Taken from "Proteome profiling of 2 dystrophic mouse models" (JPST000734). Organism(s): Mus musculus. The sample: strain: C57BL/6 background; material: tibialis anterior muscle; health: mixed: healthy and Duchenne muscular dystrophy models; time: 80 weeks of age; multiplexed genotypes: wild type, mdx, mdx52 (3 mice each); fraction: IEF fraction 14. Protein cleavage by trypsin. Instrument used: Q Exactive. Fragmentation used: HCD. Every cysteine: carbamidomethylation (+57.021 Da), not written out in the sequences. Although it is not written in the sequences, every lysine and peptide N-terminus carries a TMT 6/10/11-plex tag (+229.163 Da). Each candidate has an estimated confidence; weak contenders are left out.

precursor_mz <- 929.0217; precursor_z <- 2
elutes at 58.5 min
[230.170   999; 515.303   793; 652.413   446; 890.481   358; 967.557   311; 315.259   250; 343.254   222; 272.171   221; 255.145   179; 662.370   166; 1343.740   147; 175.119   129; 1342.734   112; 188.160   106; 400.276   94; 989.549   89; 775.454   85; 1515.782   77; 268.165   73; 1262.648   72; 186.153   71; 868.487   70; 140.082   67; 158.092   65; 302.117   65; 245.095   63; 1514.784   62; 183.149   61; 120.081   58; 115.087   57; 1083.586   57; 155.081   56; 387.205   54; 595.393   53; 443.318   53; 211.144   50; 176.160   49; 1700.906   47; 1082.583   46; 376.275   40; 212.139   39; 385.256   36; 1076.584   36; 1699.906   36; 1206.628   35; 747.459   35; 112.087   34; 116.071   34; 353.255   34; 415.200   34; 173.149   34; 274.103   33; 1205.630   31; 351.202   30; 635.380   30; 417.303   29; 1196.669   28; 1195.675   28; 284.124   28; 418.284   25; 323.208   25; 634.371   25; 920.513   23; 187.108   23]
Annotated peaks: 175.119 y1 +R, 272.171 y2 +P, 385.256 y3 +I, 595.393 y5 +PL, 652.413 y6 +G, 868.487 y8 +SE, 967.557 y9 +V, 1082.583 y10 +D, 1195.675 y11 +I, 1342.734 y12 +F, 1514.784 y14 +GD, 343.254 b1 +I, 400.276 b2 +G, 515.303 b3 +D, 662.370 b4 +F, 775.454 b5 +I, 890.481 b6 +D, 989.549 b7 +V, 1076.584 b8 +S, 1205.630 b9 +E, 1262.648 b10 +G, 158.092 y1-NH3, 255.145 y2-NH3, 315.259 a1, 747.459 a5, 920.513 precursor-NH3++, 155.081 GP internal, 183.149 PL-CO internal, 187.108 VS internal, 211.144 PL internal, 268.165 GPL internal, 274.103 SEG internal, 284.124 EGP internal, 112.087 imm R-NH3, 120.081 imm F, 230.170 cleaved tag, 1083.586 y10 M+1, 1196.669 y11 M+1, 1206.628 b9 M+1, 1343.740 y12 M+1, 1515.782 y14 M+1
Proposed peptide: IGDFIDVSEGPLIPR
Certainty: very strong
Mods: only the fixed ones; Monoisotopic mass: 1856.0247 Da; Matched intensity: 85%; Protein match: Large ribosomal subunit protein mL39 (Mrpl39, Q9JKF7); Position in protein: 254-268; Species: Mus musculus; Measured neutral mass: 1856.029 Da